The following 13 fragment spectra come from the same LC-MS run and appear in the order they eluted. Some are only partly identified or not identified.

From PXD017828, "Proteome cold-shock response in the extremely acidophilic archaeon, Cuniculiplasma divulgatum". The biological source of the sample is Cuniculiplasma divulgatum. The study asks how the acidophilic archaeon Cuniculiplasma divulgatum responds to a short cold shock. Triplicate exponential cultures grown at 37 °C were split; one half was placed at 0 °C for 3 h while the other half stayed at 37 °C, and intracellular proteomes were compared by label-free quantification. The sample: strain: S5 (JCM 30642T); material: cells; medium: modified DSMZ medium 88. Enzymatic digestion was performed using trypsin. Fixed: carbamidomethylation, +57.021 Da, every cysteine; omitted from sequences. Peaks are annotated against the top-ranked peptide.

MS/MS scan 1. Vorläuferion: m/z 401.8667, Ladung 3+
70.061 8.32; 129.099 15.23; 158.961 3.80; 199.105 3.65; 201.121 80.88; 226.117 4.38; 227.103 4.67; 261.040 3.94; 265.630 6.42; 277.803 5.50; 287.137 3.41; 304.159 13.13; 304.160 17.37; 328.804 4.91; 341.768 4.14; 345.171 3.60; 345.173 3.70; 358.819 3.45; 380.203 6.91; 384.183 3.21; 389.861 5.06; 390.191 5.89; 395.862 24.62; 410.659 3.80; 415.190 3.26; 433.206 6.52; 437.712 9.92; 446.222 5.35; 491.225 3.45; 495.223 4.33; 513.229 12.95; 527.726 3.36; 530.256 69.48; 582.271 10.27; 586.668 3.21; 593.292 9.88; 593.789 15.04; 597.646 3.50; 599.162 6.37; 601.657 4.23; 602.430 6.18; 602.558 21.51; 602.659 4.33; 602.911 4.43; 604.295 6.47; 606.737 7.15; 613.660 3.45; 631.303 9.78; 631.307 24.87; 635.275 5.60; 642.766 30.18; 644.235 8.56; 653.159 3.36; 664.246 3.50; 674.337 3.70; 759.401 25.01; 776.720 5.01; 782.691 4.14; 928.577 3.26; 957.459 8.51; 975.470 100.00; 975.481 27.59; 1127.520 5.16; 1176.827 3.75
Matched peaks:
975.47: y8
201.12: a2
530.26: y4
759.40: y6
395.86: parent-H2O^3+
304.16: y2
513.23: y4-NH3
437.71: y7^2+
631.30: y5
957.46: y8-H2O
380.20: y6^2+
433.21: y3
265.63: y4^2+
446.22: int(TDKT)
227.10: int(PE)
674.34: b6
199.11: int(TP)
287.14: y2-NH3
415.19: y3-H2O
Candidate sequences:
1) DLTDKTPEER: 99%
Mods: none | Intensity explained: 55% | Bonds covered: 7 of 9 | Source protein: FeS assembly ATPase SufC (CPM_0640, A0A1N5TSS3) | Taxon: Cuniculiplasma divulgatum

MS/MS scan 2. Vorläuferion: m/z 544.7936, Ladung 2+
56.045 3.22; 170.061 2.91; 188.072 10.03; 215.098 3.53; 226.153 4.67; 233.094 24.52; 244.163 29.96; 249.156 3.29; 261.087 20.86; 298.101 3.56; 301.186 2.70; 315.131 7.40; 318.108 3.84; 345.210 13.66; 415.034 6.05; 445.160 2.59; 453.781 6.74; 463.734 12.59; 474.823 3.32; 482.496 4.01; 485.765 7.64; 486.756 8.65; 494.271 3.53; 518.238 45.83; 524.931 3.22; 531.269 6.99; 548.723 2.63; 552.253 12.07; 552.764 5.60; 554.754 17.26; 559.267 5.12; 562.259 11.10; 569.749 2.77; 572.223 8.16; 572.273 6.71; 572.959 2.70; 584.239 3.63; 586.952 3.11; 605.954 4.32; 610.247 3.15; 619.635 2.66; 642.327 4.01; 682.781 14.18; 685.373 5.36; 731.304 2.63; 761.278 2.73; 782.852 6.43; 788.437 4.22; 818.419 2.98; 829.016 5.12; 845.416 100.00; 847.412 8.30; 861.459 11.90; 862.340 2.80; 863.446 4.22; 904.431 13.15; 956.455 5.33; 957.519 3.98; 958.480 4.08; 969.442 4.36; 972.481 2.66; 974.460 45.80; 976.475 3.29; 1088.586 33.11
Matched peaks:
1088.59: parent
861.46: y7
486.76: y8-NH3^2+
972.48: y8-NH3
Candidate sequences:
1) VQEIEETLK: 60%
2) other: 40%

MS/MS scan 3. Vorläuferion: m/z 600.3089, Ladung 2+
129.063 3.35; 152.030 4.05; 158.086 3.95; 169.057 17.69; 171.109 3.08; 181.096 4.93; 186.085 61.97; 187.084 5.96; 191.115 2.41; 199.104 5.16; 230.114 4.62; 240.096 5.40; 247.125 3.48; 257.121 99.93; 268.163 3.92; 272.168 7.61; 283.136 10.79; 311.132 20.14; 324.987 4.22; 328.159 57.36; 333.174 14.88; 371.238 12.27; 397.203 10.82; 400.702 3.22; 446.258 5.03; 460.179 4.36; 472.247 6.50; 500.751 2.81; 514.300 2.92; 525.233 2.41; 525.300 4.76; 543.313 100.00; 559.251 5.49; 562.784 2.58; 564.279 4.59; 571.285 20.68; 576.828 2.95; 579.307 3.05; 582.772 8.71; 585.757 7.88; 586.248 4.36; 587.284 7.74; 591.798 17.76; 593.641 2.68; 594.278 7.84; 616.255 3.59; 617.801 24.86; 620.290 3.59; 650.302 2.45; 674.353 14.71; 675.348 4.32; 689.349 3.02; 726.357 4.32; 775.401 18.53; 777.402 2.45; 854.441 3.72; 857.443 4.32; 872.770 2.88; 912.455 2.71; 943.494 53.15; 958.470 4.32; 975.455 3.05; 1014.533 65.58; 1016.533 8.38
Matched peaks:
543.31: y5
257.12: b3
1014.53: y10
186.09: b2
328.16: b4
943.49: y9
311.13: b4-NH3
775.40: y7
591.80: parent-NH3^2+
333.17: y3
674.35: y6
472.25: y9^2+
240.10: b3-NH3
446.26: y4
525.30: y5-H2O
268.16: int(PLG)
854.44: y8-H2O
562.78: y11-H2O^2+
Candidate sequences:
1) GQAAPTMPLGEK: 99%
Mods: none | Intensity explained: 67% | Bonds covered: 8 of 11

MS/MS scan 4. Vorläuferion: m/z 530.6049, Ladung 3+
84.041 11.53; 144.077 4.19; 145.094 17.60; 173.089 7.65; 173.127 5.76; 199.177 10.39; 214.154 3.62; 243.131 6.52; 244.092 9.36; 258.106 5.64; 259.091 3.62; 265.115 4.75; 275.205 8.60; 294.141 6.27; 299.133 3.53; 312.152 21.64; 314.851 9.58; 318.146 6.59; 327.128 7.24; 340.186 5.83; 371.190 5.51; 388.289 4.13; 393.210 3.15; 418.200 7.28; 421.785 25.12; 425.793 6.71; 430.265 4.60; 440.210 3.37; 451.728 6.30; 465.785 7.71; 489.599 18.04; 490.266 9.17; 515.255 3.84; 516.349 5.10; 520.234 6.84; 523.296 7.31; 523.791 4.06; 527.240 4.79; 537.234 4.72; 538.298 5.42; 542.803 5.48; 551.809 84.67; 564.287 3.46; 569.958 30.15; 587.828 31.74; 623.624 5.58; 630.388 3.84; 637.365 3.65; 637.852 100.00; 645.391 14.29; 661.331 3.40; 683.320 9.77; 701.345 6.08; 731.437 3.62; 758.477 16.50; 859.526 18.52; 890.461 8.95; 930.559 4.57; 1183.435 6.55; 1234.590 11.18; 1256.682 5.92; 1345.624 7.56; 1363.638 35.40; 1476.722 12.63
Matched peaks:
1363.64: y11
1476.72: y12
1234.59: y10
199.18: a2
683.32: b6-NH3
890.46: y7
1345.62: y11-H2O
393.21: y6-H2O^2+
Candidate sequences:
1) LLESEQSEIEKER: 90%
Mods: none | Intensity explained: 13% | Bonds covered: 4 of 12 | Source protein: Serine--tRNA ligase (serS, A0A1N5SXE7) | Taxon: Cuniculiplasma divulgatum

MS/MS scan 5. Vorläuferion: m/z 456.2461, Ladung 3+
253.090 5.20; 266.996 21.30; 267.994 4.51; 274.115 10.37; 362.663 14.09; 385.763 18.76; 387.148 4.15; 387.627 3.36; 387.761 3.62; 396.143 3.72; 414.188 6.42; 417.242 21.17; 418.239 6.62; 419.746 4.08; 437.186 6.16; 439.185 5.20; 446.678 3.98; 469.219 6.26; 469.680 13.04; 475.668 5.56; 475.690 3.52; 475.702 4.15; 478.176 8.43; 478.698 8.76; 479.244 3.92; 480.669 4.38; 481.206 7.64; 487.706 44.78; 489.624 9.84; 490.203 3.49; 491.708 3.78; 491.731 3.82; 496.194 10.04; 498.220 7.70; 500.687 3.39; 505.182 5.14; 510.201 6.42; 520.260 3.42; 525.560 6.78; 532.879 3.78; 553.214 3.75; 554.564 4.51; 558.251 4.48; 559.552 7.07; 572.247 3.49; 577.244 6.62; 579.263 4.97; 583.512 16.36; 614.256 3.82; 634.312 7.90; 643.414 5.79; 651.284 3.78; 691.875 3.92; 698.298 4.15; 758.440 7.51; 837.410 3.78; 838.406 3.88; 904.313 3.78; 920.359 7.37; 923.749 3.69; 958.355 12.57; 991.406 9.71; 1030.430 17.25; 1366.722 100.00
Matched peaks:
1366.72: parent
417.24: y3
362.66: b6^2+
758.44: y6
643.41: y5
838.41: b7 isotope
837.41: b7
Candidate sequences:
1) DKDHLDILLER: 90%
Mods: none | Intensity explained: 27% | Bonds covered: 4 of 10

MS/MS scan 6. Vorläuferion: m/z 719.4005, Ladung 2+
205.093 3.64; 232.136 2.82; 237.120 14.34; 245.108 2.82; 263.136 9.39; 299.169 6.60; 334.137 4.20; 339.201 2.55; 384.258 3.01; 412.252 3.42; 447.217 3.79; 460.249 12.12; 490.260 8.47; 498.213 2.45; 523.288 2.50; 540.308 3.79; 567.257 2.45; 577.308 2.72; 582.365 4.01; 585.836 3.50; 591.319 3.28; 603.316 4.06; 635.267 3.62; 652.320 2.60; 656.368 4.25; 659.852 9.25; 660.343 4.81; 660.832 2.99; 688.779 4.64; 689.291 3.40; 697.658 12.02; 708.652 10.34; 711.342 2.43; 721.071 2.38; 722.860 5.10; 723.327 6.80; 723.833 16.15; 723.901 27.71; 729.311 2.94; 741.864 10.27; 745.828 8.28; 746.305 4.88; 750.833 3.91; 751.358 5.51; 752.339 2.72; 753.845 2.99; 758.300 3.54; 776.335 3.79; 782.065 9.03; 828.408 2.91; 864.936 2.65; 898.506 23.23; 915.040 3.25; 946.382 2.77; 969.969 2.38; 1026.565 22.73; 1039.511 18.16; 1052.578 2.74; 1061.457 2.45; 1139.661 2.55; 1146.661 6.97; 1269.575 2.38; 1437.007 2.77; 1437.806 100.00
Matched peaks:
1437.81: parent
898.51: y8
1026.57: y10
299.17: b3
656.37: y6-NH3
447.22: y4
540.31: b6
412.25: b4
384.26: a4
245.11: y2-NH3
1139.66: y11
523.29: b6-NH3
Candidate sequences:
1) LANIGAPQLIGQDK: 90%
Mods: none | Intensity explained: 37% | Bonds covered: 4 of 13 | Source protein: Isopentenyl-diphosphate delta-isomerase (fni, A0A1N5S2H7) | Taxon: Cuniculiplasma divulgatum

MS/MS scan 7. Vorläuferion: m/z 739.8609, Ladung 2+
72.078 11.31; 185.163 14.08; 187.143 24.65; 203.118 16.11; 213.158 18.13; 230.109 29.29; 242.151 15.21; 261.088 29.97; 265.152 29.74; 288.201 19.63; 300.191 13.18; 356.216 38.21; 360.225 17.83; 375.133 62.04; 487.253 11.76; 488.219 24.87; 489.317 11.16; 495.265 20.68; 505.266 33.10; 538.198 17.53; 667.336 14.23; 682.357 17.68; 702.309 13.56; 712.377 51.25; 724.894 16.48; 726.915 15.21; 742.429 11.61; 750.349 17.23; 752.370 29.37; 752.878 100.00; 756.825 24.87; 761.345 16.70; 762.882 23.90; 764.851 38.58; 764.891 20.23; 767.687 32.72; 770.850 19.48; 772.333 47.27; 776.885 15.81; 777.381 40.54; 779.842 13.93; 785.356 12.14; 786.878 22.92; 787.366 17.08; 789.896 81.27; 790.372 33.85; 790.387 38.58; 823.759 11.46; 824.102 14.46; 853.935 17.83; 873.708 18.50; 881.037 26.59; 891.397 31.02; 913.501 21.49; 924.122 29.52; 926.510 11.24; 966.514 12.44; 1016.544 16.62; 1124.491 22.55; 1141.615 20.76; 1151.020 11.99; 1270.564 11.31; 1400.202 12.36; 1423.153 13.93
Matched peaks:
1124.49: y9
242.15: b3
785.36: b8
Candidate sequences:
1) AGLIDEADNIYER: 90%
Mods: none | Intensity explained: 3% | Bonds covered: 3 of 12 | Source protein: Replication factor C large subunit (CPM_0437, A0A1N5T593) | Taxon: Cuniculiplasma divulgatum

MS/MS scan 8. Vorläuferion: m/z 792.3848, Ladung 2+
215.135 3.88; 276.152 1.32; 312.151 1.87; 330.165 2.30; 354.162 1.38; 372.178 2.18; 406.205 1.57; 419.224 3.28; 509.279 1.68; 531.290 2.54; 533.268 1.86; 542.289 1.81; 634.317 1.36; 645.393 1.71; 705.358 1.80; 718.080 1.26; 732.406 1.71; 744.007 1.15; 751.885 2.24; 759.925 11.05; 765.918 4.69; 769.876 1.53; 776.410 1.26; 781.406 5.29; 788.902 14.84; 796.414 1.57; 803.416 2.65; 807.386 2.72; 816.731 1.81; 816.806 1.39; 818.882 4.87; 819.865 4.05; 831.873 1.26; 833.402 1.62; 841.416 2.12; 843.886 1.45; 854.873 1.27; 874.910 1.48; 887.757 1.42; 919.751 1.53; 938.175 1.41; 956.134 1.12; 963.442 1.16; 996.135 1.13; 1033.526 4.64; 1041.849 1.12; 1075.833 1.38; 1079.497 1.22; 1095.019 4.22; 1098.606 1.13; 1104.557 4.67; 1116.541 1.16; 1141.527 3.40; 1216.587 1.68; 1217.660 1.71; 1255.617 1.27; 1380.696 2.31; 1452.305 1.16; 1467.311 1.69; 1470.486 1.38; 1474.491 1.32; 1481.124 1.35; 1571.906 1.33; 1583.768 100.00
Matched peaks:
1141.53: y10
330.17: b3
312.15: b3-H2O
406.21: y3
634.32: y5
1079.50: b10
Candidate sequences:
1) ISELSGFSEEVCVK: 90%
Mods: only the fixed ones | Intensity explained: 5% | Bonds covered: 5 of 13 | Source protein: DNA-directed RNA polymerase subunit Rpo4 (rpo4, A0A1N5SVC8) | Taxon: Cuniculiplasma divulgatum

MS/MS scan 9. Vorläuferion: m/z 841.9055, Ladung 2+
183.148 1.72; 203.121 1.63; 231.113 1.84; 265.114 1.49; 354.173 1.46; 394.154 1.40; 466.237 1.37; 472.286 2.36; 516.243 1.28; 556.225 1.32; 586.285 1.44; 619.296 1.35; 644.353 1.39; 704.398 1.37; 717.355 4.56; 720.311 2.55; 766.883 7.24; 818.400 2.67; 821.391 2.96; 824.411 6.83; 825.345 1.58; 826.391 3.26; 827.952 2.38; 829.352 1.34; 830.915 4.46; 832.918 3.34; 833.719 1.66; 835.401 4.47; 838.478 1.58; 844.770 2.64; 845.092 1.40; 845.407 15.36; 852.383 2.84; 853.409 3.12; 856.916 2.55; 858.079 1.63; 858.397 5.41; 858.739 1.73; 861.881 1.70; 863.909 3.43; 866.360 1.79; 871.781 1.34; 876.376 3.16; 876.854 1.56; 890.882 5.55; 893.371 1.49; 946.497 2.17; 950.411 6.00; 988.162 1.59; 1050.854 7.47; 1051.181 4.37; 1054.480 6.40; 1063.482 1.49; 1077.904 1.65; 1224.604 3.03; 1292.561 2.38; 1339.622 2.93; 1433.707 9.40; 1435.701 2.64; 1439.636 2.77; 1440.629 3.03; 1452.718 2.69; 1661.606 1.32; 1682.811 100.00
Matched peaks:
1682.81: parent
1054.48: y9
835.40: y7-H2O
853.41: y7
1224.60: y11
1339.62: y12
1452.72: y13
231.11: b2
203.12: a2
619.30: y5
516.24: b5
Candidate sequences:
1) MVIDGINSFSLSEDR: 90%
Mods: none | Intensity explained: 44% | Bonds covered: 7 of 14

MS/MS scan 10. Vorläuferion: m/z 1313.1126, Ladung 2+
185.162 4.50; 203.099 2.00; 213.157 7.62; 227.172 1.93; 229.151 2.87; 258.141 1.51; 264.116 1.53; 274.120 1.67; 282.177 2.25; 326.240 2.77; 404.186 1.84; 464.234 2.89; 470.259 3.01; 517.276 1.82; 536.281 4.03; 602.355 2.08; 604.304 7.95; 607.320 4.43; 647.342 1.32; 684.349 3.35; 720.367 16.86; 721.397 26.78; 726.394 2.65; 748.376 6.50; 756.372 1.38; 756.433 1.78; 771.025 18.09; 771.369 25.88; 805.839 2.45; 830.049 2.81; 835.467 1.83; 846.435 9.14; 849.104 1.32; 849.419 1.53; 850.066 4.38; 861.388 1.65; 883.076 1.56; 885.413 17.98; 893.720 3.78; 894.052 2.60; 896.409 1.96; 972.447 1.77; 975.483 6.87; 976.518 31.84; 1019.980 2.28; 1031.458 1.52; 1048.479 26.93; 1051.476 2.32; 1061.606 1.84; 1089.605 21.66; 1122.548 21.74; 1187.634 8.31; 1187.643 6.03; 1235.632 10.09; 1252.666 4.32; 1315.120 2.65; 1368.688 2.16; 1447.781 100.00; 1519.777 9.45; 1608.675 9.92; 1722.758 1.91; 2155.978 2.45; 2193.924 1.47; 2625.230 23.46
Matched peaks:
2625.23: parent
1608.68: y14
470.26: b5
2155.98: y19
1051.48: y9
861.39: y15^2+
849.42: y7
Candidate sequences:
1) ADVAITFSVLPEESDSDLNQMSEK: 60%
2) other: 40%

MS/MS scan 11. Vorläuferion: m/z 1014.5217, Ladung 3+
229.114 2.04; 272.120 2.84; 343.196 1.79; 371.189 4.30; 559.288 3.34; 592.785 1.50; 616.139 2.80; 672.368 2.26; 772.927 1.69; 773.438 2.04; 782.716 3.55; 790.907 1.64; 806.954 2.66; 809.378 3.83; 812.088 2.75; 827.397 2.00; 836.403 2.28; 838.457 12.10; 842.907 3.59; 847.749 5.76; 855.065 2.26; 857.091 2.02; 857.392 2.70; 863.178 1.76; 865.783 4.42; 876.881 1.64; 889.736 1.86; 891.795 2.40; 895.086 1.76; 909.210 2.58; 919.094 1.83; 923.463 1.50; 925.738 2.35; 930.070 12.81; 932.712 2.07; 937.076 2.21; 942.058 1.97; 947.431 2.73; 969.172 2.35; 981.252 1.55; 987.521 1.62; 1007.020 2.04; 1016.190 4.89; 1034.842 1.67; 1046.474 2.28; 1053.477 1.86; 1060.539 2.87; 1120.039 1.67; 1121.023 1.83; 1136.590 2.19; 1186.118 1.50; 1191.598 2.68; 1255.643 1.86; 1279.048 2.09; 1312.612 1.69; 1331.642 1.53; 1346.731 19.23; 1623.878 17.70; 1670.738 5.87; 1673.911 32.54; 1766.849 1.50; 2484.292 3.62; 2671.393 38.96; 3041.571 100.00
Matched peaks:
3041.57: parent
2671.39: y24
371.19: b4
559.29: y5
272.12: b3
672.37: y6
343.20: a4
790.91: b15^2+
Candidate sequences:
1) DVGVPIIALCDANNKTDFVDLVIPSNNK: 60%
2) other: 40%

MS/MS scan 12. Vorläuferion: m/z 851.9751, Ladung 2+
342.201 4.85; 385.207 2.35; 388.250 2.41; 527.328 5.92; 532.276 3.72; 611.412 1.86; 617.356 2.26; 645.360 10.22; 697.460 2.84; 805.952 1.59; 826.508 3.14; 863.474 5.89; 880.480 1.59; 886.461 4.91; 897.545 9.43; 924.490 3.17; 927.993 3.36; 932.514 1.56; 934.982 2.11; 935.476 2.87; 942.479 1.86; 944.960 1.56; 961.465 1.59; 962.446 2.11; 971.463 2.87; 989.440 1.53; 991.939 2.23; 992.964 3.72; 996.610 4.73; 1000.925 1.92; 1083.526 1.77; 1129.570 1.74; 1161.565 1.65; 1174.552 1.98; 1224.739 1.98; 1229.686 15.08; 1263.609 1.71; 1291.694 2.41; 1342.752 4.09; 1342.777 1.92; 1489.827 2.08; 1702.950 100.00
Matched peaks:
1702.95: parent
897.55: y8
996.61: y9
826.51: y7
697.46: y6
388.25: y3
1224.74: y11
Candidate sequences:
1) MSIFDIVAEPLVIQK: 90%
Mods: none | Intensity explained: 53% | Bonds covered: 6 of 14 | Source protein: Nickel import system ATP-binding protein NikD (CSP5_0340, A0A1N5SSI7) | Taxon: Cuniculiplasma divulgatum

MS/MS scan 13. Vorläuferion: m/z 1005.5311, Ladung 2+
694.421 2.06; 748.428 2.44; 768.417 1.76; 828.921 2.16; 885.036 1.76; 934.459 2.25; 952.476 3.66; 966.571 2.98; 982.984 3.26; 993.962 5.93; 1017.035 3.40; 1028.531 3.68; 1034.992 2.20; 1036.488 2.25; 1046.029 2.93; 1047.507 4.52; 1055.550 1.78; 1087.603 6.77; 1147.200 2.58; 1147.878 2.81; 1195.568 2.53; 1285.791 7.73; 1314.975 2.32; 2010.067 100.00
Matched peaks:
2010.07: parent
1285.79: y11
748.43: y6
1036.49: b9
Candidate sequences:
1) SNFDFNPTLLLPIYVEK: 60%
2) other: 40%